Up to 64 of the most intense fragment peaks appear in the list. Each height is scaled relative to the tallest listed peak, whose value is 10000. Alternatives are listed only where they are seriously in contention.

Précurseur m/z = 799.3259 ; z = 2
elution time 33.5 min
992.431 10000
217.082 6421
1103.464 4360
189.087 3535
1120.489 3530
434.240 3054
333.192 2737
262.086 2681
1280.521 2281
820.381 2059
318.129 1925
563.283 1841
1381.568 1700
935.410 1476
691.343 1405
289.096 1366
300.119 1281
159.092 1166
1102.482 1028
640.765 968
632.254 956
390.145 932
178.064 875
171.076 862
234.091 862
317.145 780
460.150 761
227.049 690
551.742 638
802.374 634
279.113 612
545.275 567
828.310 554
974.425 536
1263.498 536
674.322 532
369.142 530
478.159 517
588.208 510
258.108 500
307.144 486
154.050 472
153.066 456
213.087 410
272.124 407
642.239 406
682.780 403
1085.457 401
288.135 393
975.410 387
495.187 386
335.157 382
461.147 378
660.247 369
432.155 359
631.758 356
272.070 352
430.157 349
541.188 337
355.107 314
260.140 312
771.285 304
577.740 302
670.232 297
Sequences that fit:
1. SETC[+57.0215]QGDEQETWK (99%)
Mods: carbamidomethylation on C4 | Formula: C64H96N18O28S | Mass error: +0.6 ppm | Backbone bonds with an ion: 10 of 12 | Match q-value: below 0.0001 | Protein match: WD domain containing protein (EHI_103410, A0A8U0WQ03) | Residues whose order the peaks leave open: S1-E2, W12-K13
Fragment matches: 159.092 imm(W), 189.087 a2, 217.082 b2, 234.091 int(TC[+57.0215]-CO), 258.108 int(EQ), 260.140 int(TW-CO), 262.086 int(TC[+57.0215]), 288.135 int(TW), 289.096 int(C[+57.0215]Q), 300.119 b3-H2O, 318.129 b3, 333.192 y2, 390.145 int(TC[+57.0215]Q), 430.157 int(QGDE), 434.240 y3, 460.150 b4-H2O, 461.147 int(C[+57.0215]QGD), 478.159 b4, 545.275 y4-H2O, 551.742 y9-H2O²⁺, 563.283 y4, 588.208 b5-H2O, 631.758 y10-H2O²⁺, 632.254 y10-NH3²⁺, 640.765 y10²⁺, 682.780 y11-NH3²⁺, 691.343 y5, 802.374 y6-H2O, 820.381 y6, 935.410 y7, 974.425 y8-H2O, 975.410 y8-NH3, 992.431 y8, 1102.482 y9-H2O, 1103.464 y9-NH3, 1120.489 y9, 1263.498 y10-NH3, 1280.521 y10, 1381.568 y11

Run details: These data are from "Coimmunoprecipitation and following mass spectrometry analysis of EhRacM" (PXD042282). Sampled organism(s): Entamoeba histolytica HM-1:IMSS. Sample conditions: strain: HM-1:IMSS; material: trophozoites; genotype: HA-EhRacM overexpression; treatment: DSP crosslinking; medium: BIS medium; extract: anti-HA co-immunoprecipitation eluate. The peptides result from digestion with trypsin. Measured on Orbitrap Fusion Lumos.